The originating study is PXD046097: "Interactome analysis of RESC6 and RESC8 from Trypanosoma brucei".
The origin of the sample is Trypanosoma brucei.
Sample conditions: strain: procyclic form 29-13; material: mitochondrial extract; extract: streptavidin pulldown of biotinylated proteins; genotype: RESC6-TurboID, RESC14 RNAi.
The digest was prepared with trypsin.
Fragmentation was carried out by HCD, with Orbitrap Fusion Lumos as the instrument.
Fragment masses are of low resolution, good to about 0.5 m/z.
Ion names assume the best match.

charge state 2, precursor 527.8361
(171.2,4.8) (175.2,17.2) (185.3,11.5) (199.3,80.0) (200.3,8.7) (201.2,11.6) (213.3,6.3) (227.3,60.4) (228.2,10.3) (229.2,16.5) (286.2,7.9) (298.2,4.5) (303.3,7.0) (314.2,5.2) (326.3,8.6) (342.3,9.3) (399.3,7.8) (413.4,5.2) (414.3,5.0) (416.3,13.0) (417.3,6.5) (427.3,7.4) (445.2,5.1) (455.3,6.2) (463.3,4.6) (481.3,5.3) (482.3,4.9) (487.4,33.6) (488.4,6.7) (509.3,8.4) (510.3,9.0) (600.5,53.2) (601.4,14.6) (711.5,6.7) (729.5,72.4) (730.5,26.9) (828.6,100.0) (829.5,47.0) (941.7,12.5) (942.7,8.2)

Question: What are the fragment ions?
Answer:
y1: 175.2
a2: 199.3
b2: 227.3
y2-17: 286.2
a3: 298.2
y2: 303.3
b3: 326.3
y3-17: 399.3
y3: 416.3
a4: 427.3
b4: 455.3
y4: 487.4
y4 isotope: 488.4
y5: 600.5
y5 isotope: 601.4
y6-18: 711.5
y6: 729.5
y6 isotope: 730.5
y7: 828.6
y7 isotope: 829.5
y8: 941.7
y8 isotope: 942.7

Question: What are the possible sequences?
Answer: LLVELALQR (confident)

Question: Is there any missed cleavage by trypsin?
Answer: It has none.